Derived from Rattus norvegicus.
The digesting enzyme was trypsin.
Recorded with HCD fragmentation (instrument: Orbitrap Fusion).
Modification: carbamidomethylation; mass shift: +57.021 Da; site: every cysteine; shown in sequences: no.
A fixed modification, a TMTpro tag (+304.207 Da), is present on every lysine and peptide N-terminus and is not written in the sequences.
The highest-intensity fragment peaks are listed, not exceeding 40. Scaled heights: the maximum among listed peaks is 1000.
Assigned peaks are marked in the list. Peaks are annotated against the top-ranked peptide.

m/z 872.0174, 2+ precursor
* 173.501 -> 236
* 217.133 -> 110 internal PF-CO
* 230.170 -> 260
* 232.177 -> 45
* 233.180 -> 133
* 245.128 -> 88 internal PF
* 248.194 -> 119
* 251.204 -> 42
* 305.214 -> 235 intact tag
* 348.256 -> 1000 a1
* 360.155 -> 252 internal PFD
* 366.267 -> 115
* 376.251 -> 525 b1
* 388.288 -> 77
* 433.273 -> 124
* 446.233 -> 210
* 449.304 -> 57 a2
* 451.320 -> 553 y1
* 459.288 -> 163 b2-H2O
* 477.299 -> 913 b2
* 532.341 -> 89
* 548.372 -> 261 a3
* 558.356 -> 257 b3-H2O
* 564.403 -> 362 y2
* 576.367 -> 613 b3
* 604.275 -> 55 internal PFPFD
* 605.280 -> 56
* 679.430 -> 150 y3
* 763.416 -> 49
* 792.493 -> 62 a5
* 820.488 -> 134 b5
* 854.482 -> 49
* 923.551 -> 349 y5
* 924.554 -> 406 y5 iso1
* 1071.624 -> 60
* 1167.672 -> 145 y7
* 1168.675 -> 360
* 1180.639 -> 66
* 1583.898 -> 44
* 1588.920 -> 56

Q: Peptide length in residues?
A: 10 residues long.

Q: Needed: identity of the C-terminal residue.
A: Lysine, K.

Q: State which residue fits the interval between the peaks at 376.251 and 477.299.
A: Here the gap is 101.048, a match for threonine (T) with its residue mass of 101.048.

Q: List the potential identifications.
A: ATVPFPFDIK, 0.99

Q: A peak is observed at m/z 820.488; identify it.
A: Ion b5 is the peak at m/z 820.488: the first 5 residues (ATVPF), charge 1+.

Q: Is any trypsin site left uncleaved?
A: Missed cleavages: none.